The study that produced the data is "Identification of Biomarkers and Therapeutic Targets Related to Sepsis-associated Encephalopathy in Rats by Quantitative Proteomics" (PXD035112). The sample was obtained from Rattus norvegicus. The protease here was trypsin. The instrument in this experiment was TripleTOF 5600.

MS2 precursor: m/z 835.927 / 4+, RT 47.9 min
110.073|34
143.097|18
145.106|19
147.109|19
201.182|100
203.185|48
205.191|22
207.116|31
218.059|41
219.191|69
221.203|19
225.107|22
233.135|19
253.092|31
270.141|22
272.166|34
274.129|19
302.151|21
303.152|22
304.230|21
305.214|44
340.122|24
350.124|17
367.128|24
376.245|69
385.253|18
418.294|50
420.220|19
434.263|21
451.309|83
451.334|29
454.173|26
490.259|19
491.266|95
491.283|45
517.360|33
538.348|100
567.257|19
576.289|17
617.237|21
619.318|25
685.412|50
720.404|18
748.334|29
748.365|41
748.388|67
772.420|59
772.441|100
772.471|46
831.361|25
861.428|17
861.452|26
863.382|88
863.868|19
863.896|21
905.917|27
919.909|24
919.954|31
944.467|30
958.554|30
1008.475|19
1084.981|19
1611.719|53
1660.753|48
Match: [iTRAQ8plex]-ADQELM[Oxidation]TYSHDNIIC[Carbamidomethyl]GITSVSFSK[iTRAQ8plex]
Confidence: 99%
Alternative assignments: nothing close
Mods: an iTRAQ 8-plex tag on the N-terminus, oxidation on M6, carbamidomethylation on C15 and an iTRAQ 8-plex tag on K24 | Molecular formula: C130[13C]14H230N36[15N]2O48S2 | Explained intensity: 37% | Backbone bonds with an ion: 15 of 23 | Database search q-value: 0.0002
Ion assignments: {"110.07": "H immonium", "340.12": "SHD internal", "376.25": "b1", "451.31": "y1", "491.28": "b2", "538.35": "y2", "619.32": "b3", "685.41": "y3", "748.39": "b4", "772.44": "y4", "861.45": "b5", "863.38": "b12(2+)", "919.91": "b13(2+)", "958.55": "y6", "1008.48": "b6", "1084.98": "b16(2+)", "1611.72": "b11"}